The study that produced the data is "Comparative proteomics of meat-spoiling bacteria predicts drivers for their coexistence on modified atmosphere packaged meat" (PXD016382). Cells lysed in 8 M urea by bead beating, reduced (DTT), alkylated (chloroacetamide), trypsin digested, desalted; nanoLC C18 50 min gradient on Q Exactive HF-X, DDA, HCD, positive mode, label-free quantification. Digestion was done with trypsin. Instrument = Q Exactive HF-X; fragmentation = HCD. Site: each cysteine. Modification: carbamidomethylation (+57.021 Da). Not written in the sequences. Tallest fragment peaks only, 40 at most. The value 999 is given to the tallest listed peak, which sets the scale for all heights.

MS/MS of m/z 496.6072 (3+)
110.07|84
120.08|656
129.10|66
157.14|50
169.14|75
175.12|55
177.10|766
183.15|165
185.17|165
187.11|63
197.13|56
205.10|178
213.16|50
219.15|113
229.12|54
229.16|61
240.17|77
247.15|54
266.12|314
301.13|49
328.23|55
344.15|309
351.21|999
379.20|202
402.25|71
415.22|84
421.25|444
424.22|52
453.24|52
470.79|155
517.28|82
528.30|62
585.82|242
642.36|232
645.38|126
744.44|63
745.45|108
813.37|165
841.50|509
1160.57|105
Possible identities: {"GFLDDVPVKDINR": 0.99}
Modifications: none
Chemical formula: C66H106N18O21
Theoretical neutral mass: 1486.7780 Da
Protein: ATP synthase subunit alpha (atpA, A0A1D2K0N9)
Location: 443-455
Protein's organism: Brochothrix thermosphacta
Residues whose order the peaks leave open: G1-F2, I11-N12
Assigned peaks:
110.07|84 unknown
120.08|656 imm F
129.10|66 unknown
157.14|50 unknown
169.14|75 VP-CO internal
175.12|55 y1+
177.10|766 a2+
183.15|165 unknown
185.17|165 unknown
187.11|63 unknown
197.13|56 VP internal
205.10|178 b2+
213.16|50 unknown
219.15|113 unknown
229.12|54 LD internal
229.16|61 unknown
240.17|77 unknown
247.15|54 unknown
266.12|314 unknown
301.13|49 unknown
328.23|55 unknown
344.15|309 LDD internal
351.21|999 unknown
379.20|202 unknown
402.25|71 y3+
415.22|84 unknown
421.25|444 y7++
424.22|52 unknown
453.24|52 unknown
470.79|155 y8++
517.28|82 y4+
528.30|62 y9++
585.82|242 y10++
642.36|232 y11++
645.38|126 y5+
744.44|63 y6+
745.45|108 unknown
813.37|165 unknown
841.50|509 y7+
1160.57|105 unknown